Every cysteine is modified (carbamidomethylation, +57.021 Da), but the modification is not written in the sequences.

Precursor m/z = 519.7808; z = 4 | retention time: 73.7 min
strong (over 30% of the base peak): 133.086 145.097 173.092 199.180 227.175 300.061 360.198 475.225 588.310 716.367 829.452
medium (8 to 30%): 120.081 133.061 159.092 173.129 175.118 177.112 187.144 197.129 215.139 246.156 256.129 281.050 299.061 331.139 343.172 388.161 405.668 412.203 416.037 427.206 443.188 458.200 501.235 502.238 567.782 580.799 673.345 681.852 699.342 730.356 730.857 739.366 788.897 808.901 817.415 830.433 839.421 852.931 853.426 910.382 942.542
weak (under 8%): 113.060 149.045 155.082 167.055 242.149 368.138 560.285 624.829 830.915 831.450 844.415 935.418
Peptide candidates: no confident match
Observed mass: 2075.094 Da

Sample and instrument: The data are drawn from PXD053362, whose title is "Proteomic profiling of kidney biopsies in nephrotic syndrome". Sample: Homo sapiens. Recorded for this sample: material: laser-microdissected kidney biopsy tissue (FFPE); clinical group: idiopathic nephrotic syndrome. The peptides result from digestion with trypsin. Recorded with HCD fragmentation (instrument: Orbitrap Exploris 480).